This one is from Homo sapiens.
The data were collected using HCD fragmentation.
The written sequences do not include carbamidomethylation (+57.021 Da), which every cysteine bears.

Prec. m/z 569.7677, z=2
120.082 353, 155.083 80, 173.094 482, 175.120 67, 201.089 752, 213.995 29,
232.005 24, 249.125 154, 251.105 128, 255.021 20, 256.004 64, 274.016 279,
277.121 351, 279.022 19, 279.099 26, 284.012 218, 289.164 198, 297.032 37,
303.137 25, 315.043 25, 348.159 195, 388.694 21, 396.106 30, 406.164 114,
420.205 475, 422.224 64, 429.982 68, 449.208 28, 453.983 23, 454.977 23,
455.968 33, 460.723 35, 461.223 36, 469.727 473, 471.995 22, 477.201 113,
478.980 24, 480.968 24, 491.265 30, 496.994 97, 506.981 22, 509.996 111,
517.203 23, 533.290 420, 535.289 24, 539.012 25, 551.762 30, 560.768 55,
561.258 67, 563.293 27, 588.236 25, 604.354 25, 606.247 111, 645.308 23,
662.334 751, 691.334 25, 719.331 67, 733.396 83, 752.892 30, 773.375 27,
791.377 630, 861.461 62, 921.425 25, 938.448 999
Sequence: AEFEEIMNR
Chance of being right: 99%
Also possible: n/a
Chemical formula: C48H75N13O17S
Calculated monoisotopic mass: 1137.5125 Da
Intensity explained: 79%
From protein: Cleavage and polyadenylation specificity factor subunit 6 (CPSF6, Q16630)
Position in protein: 412-420
Protein's organism: Homo sapiens
Identified fragments: imm(F) (120.08) | a2 (173.09) | y1 (175.12) | b2 (201.09) | int. EF-CO (249.13) | int. EF (277.12) | y2 (289.16) | b3 (348.16) | int. EFE (406.16) | y3 (420.21) | a4 (449.21) | y7-H2O^2 (460.72) | y7-H2O^2+i (461.22) | y7^2 (469.73) | b4 (477.20) | y4 (533.29) | precursor-H2O^2 (560.77) | precursor-NH3^2 (561.26) | b5-H2O (588.24) | b5 (606.25) | y5-NH3 (645.31) | y5 (662.33) | a6 (691.33) | b6 (719.33) | y6 (791.38) | y7-NH3 (921.43) | y7 (938.45)